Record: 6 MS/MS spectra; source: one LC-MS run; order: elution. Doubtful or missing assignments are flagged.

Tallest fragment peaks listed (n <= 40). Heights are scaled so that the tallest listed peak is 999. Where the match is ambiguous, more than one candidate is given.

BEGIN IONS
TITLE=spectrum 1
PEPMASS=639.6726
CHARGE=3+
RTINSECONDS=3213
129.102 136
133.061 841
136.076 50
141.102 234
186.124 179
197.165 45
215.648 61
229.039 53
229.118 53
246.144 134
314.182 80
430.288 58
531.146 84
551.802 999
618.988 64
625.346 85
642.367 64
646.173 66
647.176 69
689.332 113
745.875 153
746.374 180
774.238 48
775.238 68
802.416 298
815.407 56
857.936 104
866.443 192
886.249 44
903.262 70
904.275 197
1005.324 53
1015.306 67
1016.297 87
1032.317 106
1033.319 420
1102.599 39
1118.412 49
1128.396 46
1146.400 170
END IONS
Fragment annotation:
imm. Y: 136.076
y3^2: 215.648
b2: 314.182
y3: 430.288
y9^2: 551.802
y5-NH3: 625.346
y5: 642.367
y11^2: 689.332
y12^2: 745.875
y12^2 M+1: 746.374
y13^2: 802.416
b6: 815.407
y14-NH3^2: 857.936
y14^2: 866.443
y9: 1102.599
What it could be: {"K[Carbamidomethyl]QLIC[Carbamidomethyl]DPSYIPDRVR": "70%", "[Carbamidomethyl]-KQLIC[Carbamidomethyl]DPSYIPDRVR": "15%"}
The peaks do not settle the modification site.

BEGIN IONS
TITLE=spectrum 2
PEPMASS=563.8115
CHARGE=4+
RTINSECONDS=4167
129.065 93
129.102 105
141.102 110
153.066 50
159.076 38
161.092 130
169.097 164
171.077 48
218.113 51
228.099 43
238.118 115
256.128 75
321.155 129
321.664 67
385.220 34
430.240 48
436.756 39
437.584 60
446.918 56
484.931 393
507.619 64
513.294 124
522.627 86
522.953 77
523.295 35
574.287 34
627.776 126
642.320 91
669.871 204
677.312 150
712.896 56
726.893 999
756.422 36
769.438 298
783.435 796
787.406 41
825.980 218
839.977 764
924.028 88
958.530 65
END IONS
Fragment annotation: nothing assigned
What it could be: unidentified

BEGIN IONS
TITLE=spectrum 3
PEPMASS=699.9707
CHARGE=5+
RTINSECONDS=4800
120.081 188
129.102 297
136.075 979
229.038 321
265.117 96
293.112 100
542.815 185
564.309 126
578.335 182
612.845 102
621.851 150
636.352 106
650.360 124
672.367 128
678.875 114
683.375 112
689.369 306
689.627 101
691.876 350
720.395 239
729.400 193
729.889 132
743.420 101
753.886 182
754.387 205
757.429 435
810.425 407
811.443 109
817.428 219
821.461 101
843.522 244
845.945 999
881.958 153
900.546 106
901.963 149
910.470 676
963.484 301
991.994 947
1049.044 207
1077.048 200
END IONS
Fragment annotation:
imm. F: 120.081
imm. Y: 136.075
internal YE-CO: 265.117
internal YE: 293.112
b11^2: 542.815
y14^3: 564.309
b12^2: 578.335
b13-H2O^2: 612.845
b13^2: 621.851
y5: 636.352
b14^2: 672.367
y11^2: 689.369
b15-H2O^2: 691.876
y12^2: 753.886
y12^2 M+1: 754.387
b16^2: 757.429
y13^2: 810.425
y6: 821.461
b8: 843.522
y14^2: 845.945
y15-NH3^2: 901.963
y15^2: 910.470
y16^2: 991.994
y18^2: 1077.048
What it could be: {"KGLFRAAVPSGASTGIYEALELRDGDK[Carbamidomethyl]QRYLG": "35%"}

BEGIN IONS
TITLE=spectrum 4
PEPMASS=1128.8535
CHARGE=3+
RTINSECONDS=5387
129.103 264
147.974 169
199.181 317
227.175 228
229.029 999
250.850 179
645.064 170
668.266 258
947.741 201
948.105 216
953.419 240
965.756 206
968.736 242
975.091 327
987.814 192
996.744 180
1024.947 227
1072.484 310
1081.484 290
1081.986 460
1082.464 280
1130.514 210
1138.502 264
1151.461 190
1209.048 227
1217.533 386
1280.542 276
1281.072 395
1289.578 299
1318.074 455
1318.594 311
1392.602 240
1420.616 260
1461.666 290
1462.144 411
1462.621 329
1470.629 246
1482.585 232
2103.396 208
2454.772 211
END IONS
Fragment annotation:
b11^2: 668.266
b17^2: 1024.947
b18-H2O^2: 1072.484
b18^2: 1081.484
b18^2 M+1: 1081.986
b20^2: 1138.502
b22^2: 1217.533
b24-H2O^2: 1280.542
b24^2: 1289.578
b25^2: 1318.074
b28^2: 1470.629
b12: 1482.585
What it could be: {"KEAESC[Carbamidomethyl]D[Carbamidomethyl]C[Carbamidomethyl]LQGFQLTHSLGGGTGSGM[Oxidation]GTLLIS": "10%", "KE[Carbamidomethyl]AESC[Carbamidomethyl]DC[Carbamidomethyl]LQGFQLTHSLGGGTGSGM[Oxidation]GTLLIS": "5%", "KE[Carbamidomethyl]AESC[Carbamidomethyl]DC[Carbamidomethyl]LQGFQLTHSLGGGTGSGM[Oxidation]GTLLLS": "5%", "KEAE[Carbamidomethyl]SC[Carbamidomethyl]DC[Carbamidomethyl]LQGFQLTHSLGGGTGSGM[Oxidation]GTLLIS": "5%"}

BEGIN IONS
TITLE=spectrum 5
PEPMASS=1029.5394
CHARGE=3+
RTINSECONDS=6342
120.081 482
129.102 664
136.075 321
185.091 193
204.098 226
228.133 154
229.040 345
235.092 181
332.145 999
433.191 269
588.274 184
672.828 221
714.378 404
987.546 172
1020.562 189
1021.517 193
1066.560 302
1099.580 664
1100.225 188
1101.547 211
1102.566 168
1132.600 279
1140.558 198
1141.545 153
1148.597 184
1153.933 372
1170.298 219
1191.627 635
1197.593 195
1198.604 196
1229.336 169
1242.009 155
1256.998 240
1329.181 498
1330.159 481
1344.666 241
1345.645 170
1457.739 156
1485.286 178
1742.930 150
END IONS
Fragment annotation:
imm. F: 120.081
y2: 204.098
b12^2: 672.828
b6: 714.378
b10: 1140.558
b22^2: 1148.597
b11: 1197.593
b11 M+1: 1198.604
b25^2: 1329.181
y26^2: 1330.159
b12: 1344.666
b13: 1457.739
What it could be: {"KE[Carbamidomethyl]LASQPDVDGFLVGGASLKPEFVDIINA": "25%", "[Carbamidomethyl]-KELASQPDVDGFLVGGASLKPEFVDIINA": "5%"}
The peaks do not settle the modification site.

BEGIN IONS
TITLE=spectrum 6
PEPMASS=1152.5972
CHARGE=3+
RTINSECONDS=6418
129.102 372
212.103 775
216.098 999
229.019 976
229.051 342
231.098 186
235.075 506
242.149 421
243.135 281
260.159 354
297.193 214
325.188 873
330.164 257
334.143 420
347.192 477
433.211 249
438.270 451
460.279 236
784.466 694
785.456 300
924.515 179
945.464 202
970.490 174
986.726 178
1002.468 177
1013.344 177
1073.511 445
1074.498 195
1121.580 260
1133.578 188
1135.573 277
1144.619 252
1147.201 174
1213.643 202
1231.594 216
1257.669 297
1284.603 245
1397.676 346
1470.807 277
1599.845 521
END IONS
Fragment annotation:
internal GTG: 216.098
b2: 235.075
y2-H2O: 242.149
y2-NH3: 243.135
y2: 260.159
internal PNI: 325.188
y3-NH3: 330.164
b3: 334.143
y3: 347.192
b4: 433.211
internal PNII: 438.270
y4: 460.279
y7: 784.466
b9: 945.464
b11: 1144.619
b12: 1257.669
b14: 1470.807
b15: 1599.845
What it could be: {"SM[Oxidation]VVQDGIVKALNVEPDGTGLTC[Carbamidomethyl]SLAPNIISQL": "90%"}

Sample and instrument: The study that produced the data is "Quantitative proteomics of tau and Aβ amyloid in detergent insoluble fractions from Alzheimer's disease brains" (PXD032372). The sample material stems from Homo sapiens. Experimental condition: material: frontal cortex; clinical group: Alzheimer's disease. The peptides come from proteins digested with Lys-N. Fragmentation by HCD; spectra measured on Orbitrap Eclipse.